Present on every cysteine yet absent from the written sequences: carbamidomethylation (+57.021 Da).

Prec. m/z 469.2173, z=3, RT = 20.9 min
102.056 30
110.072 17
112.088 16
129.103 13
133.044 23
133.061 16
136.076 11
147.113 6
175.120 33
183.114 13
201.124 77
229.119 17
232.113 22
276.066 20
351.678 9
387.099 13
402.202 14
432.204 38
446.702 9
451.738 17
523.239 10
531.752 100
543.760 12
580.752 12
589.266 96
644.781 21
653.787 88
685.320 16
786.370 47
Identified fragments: 102.056 is Imm-E; 112.088 is Imm-R-NH3; 133.044 is Imm-C(cam); 175.120 is y1; 201.124 is a2; 229.119 is b2; 276.066 is DC internal; 351.678 is y5 2+; 402.202 is y6 2+; 432.204 is y3; 451.738 is y7 2+; 523.239 is y8-NH3 2+; 531.752 is y8 2+; 580.752 is y9-NH3 2+; 589.266 is y9 2+; 644.781 is y10-H2O 2+; 653.787 is y10 2+; 685.320 is y5-NH3; 786.370 is y6-NH3
Possible identities:
#1 VEDCVTNRPCR | confident
Formula: C54H92N20O20S2
Bond coverage: 8 of 10
Precursor neutral mass: 1404.630 Da
Cleavage: one end was not made by the enzyme
Order taken from the database: N7-R8, P9-C10

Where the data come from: The sample was taken from Equus caballus. Sample conditions: material: synovial fluid; extract: ProteoMiner depleted. Enzyme: trypsin. Spectra from Q Exactive.